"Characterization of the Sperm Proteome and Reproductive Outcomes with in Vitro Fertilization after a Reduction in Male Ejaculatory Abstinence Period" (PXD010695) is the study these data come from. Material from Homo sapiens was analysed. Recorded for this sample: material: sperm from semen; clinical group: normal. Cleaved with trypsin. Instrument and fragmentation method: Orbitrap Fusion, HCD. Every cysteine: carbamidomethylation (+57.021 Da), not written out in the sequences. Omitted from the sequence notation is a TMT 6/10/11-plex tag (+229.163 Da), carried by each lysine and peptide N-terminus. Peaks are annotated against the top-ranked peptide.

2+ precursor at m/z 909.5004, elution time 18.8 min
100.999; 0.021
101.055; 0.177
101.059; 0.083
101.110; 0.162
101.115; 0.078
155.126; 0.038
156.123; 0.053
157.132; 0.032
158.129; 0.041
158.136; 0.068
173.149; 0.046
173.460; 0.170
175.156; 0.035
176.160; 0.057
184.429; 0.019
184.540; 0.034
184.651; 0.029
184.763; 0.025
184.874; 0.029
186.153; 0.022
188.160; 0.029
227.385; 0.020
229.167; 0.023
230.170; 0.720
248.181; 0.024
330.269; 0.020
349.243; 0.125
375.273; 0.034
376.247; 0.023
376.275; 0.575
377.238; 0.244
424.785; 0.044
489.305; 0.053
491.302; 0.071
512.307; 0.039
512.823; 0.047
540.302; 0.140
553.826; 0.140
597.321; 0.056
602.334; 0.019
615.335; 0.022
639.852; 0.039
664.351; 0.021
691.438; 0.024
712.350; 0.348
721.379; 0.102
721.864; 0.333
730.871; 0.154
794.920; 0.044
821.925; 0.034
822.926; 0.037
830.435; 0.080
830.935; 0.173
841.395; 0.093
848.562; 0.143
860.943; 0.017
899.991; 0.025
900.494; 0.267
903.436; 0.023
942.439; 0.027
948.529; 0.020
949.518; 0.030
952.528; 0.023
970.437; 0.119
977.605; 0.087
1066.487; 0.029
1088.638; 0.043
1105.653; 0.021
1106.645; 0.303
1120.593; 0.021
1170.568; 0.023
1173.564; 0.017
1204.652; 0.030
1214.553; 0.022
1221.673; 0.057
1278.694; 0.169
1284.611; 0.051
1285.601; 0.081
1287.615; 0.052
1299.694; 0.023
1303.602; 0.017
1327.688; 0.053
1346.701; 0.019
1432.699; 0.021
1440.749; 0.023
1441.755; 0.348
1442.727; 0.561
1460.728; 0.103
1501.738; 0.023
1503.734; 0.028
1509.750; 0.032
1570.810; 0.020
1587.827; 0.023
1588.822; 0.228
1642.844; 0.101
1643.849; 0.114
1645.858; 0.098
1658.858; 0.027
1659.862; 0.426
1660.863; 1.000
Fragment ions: tag ion (230.170); a(1) (349.243); y(1) (376.275); b(1) (377.238); y(4)++ (489.305); y(2) (491.302); a(2) (512.307); b(2) (540.302); y(5)++ (553.826); b(3) (597.321); y(6)-H2O++ (602.334); y(7)++ (639.852); b(7)++ (664.351); b(4) (712.350); y(8)++ (721.379); b(8)++ (721.864); b(5) (841.395); y(3) (848.562); precursor-H2O++ (900.494); a(6) (942.439); b(6) (970.437); y(4) (977.605); y(5)-H2O (1088.638); y(5) (1106.645); y(6)-NH3 (1204.652); y(6) (1221.673); y(7) (1278.694); a(7) (1299.694); b(7) (1327.688); y(8) (1441.755); b(8) (1442.727)
Proposed peptide: FYGDEEKDK, probability 0.99
Mods: only the fixed ones
Elemental formula: C74[13C]12H131N14[15N]3O25
Calculated monoisotopic mass: 1816.9816 Da
Mass error: +2.6 ppm
Protein match: Calreticulin (CALR, P27797)
Taxon: Homo sapiens
Observed mass: 1816.986 Da